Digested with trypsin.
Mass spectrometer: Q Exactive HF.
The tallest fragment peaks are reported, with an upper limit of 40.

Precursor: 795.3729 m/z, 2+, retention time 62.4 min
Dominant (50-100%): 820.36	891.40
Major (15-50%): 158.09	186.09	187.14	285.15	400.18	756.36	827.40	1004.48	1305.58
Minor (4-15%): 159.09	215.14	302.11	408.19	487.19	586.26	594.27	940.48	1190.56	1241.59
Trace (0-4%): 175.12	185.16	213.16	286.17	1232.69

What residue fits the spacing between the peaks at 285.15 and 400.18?
The two peaks differ by 115.03; this matches aspartate (D), residue mass 115.03.

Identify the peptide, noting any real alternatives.
NAVDWLAPEWM[Oxidation]NK
Assignment confidence: firm, 99%
Not ruled out: none

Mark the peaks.
158.09 → a2
159.09 → imm. W
186.09 → b2
285.15 → b3
302.11 → int DW
400.18 → b4
408.19 → y3
586.26 → b5
594.27 → y4
756.36 → y6-CH4SO
820.36 → y6
827.40 → y7-CH4SO
891.40 → y7
940.48 → y8-CH4SO
1004.48 → y8
1190.56 → y9
1241.59 → y10-CH4SO
1305.58 → y10

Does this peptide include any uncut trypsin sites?
No missed sites.